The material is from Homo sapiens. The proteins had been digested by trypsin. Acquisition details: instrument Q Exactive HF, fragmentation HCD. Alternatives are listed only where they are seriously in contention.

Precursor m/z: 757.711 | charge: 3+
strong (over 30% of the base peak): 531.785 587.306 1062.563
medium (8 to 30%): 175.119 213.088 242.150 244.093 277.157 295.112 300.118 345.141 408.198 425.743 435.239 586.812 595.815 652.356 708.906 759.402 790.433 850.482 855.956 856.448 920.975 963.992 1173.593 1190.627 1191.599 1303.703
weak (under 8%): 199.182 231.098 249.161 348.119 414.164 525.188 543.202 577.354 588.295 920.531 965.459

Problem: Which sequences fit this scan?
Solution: {"GGETSEMYLIQPDSSVK[Methyl]PYR": "90%"}

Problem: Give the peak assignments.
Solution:
y(1) 175.12
int PD 213.09
int ET 231.10
int IQ 242.15
b(3) 244.09
int YL-CO 249.16
int YL 277.16
int MY 295.11
int PDS 300.12
b(4) 345.14
int MYL 408.20
b(5)-H2O 414.16
y(7) 2+ 425.74
y(3) 435.24
y(9) 2+ 531.79
b(6)-H2O 543.20
y(4) 577.35
y(10)-H2O 2+ 586.81
y(10)-NH3 2+ 587.31
y(10) 2+ 595.82
y(11) 2+ 652.36
y(12) 2+ 708.91
y(13) 2+ 790.43
y(7) 850.48
y(14) 2+ 855.96
y(16) 2+ 963.99
y(9) 1062.56
y(10)-NH3 1173.59
y(10) 1190.63
y(11) 1303.70

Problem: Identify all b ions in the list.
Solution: b3 and b4.

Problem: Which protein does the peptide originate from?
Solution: Fibrinogen beta chain (FGB, P02675), residues 248 to 267.

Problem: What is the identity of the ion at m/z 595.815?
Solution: m/z 595.815 corresponds to y(10) 2+, i.e. the last 10 residues (QPDSSVKPYR), charge 2+.